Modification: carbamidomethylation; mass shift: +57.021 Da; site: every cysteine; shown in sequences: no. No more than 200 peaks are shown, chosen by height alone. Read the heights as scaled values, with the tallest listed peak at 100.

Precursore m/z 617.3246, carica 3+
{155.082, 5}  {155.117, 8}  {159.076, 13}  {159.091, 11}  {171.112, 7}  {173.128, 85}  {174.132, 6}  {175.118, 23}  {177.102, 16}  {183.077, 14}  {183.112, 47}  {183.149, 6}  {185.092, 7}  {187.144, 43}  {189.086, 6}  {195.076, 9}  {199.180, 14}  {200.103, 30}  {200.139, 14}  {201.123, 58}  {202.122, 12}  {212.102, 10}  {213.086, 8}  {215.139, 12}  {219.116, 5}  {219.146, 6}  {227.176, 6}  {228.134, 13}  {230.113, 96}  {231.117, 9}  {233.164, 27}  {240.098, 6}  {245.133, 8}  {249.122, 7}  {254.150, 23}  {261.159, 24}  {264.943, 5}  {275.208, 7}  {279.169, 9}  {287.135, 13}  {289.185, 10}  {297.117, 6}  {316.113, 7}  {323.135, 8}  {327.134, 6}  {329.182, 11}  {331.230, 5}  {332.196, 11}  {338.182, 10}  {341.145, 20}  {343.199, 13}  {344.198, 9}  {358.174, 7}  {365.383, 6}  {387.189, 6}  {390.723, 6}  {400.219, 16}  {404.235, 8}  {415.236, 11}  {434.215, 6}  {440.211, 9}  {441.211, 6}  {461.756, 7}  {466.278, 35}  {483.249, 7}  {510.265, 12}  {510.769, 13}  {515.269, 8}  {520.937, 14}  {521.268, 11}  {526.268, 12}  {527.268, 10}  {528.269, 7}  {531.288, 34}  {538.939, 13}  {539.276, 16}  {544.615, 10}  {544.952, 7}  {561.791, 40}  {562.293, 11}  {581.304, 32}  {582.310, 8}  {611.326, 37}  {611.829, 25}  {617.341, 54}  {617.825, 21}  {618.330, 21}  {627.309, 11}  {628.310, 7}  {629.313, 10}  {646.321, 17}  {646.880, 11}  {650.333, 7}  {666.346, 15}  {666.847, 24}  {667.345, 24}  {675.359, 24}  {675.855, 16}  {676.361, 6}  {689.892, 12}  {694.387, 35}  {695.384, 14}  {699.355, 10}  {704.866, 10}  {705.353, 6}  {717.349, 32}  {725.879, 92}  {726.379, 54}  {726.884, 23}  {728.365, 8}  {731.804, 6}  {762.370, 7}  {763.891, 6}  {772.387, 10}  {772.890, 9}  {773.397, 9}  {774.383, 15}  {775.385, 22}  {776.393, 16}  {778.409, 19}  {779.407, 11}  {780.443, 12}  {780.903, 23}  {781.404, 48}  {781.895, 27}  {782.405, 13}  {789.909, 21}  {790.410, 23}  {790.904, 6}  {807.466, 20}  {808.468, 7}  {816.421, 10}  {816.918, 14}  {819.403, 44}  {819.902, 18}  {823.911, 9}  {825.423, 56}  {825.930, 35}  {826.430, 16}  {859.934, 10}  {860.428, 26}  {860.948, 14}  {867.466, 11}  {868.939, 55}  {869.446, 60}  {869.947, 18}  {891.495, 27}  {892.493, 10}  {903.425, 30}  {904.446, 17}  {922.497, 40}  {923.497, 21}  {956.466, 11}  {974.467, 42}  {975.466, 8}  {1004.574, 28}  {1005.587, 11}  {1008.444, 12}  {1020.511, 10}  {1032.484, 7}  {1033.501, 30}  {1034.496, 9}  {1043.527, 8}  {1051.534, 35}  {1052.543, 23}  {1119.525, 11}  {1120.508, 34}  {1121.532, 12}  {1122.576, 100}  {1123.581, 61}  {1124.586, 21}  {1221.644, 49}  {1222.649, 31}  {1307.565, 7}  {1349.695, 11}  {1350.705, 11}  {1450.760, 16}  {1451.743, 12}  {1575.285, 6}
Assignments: 175.118 y1, 338.182 y2, 466.278 y3, 581.304 y4, 694.387 y5, 807.466 y6, 404.235 y6++, 922.497 y7, 461.756 y7++, 1051.534 y8, 526.268 y8++, 1122.576 y9, 561.791 y9++, 1221.644 y10, 611.326 y10++, 1349.695 y11, 675.359 y11++, 1450.760 y12, 725.879 y12++, 789.909 y13++, 825.423 y14++, 868.939 y15++, 201.123 b2, 400.219 b4, 666.346 y11-H2O++, 666.847 y11-NH3++, 780.903 y13-H2O++, 781.404 y13-NH3++, 816.421 y14-H2O++, 816.918 y14-NH3++, 859.934 y15-H2O++, 860.428 y15-NH3++, 183.112 b2-H2O, 254.150 b3-H2O, 483.249 b5-H2O, 173.128 a2, 159.076 internal SA, 171.112 internal VA, 199.180 internal IL-CO, 200.103 internal AQ, 200.139 internal QV-CO, 212.102 internal QT-H2O, 227.176 internal IL, 228.134 internal QV, 230.113 internal QT, 287.135 internal SAQ, 316.113 internal AED, 329.182 internal TQV, 358.174 internal QTQ, 174.132 a2 13C, 231.117 internal QT 13C, 562.293 y9++ 13C, 582.310 y4 13C, 611.829 y10++ 13C, 667.345 y11-NH3++ 13C, 675.855 y11++ 13C, 676.361 y11++ 13C2, 695.384 y5 13C, 726.379 y12++ 13C, 726.884 y12++ 13C2, 790.410 y13++ 13C, 808.468 y6 13C, 825.930 y14++ 13C, 826.430 y14++ 13C2, 869.446 y15++ 13C, 869.947 y15++ 13C2, 923.497 y7 13C, 1052.543 y8 13C, 1123.581 y9 13C, 1124.586 y9 13C2, 1222.649 y10 13C, 1350.705 y11 13C
Candidate sequences: {"LSAQTQVAEDILDKYR": "firm, 99%"}
Mods: none; Formula: C80H132N22O28; Mass error: -3.3 ppm; From protein: GTPase-activating protein and VPS9 domain-containing protein 1 (Gapvd1, A0A8C2QG51); Residues: 1047-1062

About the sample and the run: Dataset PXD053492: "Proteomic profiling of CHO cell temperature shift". The biological source of the sample is Cricetulus griseus. Experimental condition: strain: CHO-K1 (monoclonal antibody producing); material: cells; medium: SFM-II; treatment: 37 °C (no shift). The peptides come from proteins digested with trypsin. Fragment spectra were generated by HCD and measured on Orbitrap Eclipse.